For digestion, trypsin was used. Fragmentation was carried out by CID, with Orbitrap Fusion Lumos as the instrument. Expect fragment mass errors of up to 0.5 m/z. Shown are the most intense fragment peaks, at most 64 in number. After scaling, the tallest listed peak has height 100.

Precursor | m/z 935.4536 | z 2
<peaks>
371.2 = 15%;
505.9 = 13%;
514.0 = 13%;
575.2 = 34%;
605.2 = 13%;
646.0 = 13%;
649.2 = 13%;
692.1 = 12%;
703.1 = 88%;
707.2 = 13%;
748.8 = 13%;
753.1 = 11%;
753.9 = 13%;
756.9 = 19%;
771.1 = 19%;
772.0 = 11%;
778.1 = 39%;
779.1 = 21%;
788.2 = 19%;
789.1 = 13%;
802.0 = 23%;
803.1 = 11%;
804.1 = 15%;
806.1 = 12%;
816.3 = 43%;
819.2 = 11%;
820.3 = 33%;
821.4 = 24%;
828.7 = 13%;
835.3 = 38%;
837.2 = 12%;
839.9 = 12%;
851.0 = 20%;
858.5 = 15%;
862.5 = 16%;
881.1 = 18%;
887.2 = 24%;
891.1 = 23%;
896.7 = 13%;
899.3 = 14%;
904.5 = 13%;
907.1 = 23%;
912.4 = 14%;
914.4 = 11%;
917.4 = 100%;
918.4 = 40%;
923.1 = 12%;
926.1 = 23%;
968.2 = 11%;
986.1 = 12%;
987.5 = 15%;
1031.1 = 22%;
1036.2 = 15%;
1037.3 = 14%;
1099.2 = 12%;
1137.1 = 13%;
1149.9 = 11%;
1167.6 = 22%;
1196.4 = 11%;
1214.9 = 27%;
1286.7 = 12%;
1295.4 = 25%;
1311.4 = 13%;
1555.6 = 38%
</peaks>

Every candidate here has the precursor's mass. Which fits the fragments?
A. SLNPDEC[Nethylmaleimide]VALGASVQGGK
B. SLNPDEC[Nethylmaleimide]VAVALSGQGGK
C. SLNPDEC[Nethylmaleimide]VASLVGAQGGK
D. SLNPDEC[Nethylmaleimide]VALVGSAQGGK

Select A (SLNPDEC[Nethylmaleimide]VALGASVQGGK).

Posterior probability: 0.99
Peak assignments: 703.1 [y8], 816.3 [y9], 778.1 [y15++], 1555.6 [y15], 835.3 [y16++], 575.2 [y6], 1295.4 [b12], 887.2 [y10], 1167.6 [b10], 1036.2 [b9-H2O], 646.0 [y7], 1196.4 [y12-H2O or a11]